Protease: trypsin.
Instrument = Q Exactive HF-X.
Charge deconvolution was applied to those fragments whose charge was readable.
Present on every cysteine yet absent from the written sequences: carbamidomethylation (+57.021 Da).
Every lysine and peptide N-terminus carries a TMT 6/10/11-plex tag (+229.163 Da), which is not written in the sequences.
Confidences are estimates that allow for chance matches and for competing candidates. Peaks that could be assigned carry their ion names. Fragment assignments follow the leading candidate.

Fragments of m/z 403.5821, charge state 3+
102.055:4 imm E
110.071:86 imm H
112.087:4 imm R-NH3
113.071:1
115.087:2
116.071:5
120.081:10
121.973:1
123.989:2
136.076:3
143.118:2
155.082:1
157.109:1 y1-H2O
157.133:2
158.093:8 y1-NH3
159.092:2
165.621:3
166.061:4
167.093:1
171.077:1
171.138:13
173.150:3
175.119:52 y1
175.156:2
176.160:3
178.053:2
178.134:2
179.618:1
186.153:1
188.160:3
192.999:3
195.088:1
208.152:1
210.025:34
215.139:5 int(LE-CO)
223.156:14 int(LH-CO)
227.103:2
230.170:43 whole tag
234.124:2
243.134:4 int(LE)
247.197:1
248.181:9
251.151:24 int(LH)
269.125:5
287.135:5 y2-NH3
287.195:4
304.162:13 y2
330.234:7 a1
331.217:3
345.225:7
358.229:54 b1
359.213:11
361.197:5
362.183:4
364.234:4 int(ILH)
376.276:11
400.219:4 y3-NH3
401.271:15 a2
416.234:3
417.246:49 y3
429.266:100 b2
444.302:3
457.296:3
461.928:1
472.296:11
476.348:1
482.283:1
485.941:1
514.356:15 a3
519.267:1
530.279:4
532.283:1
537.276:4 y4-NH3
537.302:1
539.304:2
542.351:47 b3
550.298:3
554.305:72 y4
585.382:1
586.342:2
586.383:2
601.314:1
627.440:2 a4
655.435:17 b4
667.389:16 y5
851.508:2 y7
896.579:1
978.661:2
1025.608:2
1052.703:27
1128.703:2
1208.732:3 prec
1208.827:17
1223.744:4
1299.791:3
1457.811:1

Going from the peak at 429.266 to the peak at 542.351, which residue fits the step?
The spacing comes out at 113.085. That corresponds to leucine or isoleucine (L/I), residue mass 113.084.

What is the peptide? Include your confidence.
QAILHLER
Match probability: 99%

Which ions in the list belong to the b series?
b1, b2, b3 and b4.